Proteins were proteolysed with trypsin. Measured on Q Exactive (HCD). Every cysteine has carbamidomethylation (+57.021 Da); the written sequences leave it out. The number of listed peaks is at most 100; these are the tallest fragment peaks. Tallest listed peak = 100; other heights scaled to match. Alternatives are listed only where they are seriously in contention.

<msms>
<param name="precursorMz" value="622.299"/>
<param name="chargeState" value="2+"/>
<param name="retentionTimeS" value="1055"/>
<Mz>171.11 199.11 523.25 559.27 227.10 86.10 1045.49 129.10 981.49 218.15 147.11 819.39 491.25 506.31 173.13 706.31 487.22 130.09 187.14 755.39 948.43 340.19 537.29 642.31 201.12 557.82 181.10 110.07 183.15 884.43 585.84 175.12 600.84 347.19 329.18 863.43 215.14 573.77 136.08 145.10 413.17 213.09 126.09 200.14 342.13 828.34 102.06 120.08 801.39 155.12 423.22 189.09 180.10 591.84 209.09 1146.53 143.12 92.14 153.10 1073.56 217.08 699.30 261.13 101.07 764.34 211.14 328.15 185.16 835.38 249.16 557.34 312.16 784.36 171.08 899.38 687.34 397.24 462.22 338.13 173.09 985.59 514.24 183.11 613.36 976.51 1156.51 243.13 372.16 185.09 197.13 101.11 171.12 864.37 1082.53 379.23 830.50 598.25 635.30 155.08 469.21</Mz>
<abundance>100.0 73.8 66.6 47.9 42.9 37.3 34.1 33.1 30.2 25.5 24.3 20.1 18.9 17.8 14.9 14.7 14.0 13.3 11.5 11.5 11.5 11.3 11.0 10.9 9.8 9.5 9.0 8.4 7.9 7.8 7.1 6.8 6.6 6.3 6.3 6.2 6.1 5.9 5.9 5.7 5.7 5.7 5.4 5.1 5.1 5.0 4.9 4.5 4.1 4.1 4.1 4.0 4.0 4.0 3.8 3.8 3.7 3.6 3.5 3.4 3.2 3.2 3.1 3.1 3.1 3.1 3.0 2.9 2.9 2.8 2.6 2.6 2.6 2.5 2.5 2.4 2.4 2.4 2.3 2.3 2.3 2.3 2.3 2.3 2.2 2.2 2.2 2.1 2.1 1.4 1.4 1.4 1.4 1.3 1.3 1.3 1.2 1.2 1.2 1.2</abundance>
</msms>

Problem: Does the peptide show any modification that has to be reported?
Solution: Yes, it bears oxidation on M6.

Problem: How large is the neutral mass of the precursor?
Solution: Mass (neutral) 1242.583 Da, computed as (m/z − 1.00728) × 2.

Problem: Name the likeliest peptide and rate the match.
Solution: PTPEIM(+15.99)PDEAK
Confidence: very strong, 99%

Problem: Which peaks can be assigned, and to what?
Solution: immonium L/I (86.10), immonium K (101.11), immonium E (102.06), y1-H2O (129.10), y1-NH3 (130.09), y1 (147.11), a2 (171.11), b2-H2O (181.10), internal PD-CO (185.09), b2 (199.11), y2-H2O (200.14), y2-NH3 (201.12), internal PE-H2O (209.09), internal PD (213.09), internal EI-CO (215.14), y2 (218.15), internal PE (227.10), internal EI (243.13), internal IM(+15.99) (261.13), internal TPE (328.15), y3-H2O (329.18), internal PEI (340.19), internal PDE (342.13), y3 (347.19), internal PDEA (413.17), y4 (462.22), internal PEIM(+15.99) (487.22), y9-CH4SO^2+ (491.25), y9-H2O^2+ (514.24), y9^2+ (523.25), y5 (559.27), y10^2+ (573.77), y6-CH4SO (642.31), internal PEIM(+15.99)PD (699.30), y6 (706.31), y7-CH4SO (755.39), y7-H2O (801.39), y7 (819.39), y8-CH4SO (884.43), y8 (948.43), y9-CH4SO (981.49), y9 (1045.49), y10-CH4SO (1082.53), y10 (1146.53)

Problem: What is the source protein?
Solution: Malic protein NAD-binding protein (Cthe_0344, A3DCA3, Acetivibrio thermocellus), residues 286 to 296.

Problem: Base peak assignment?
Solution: The peak at m/z 171.11 belongs to a2, i.e. the first 2 residues (PT), charge 1+, minus CO.

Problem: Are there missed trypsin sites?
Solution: Missed cleavages: none.

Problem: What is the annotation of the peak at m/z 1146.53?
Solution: m/z 1146.53 is labelled y10, which refers to the last 10 residues (TPEIMPDEAK), charge 1+.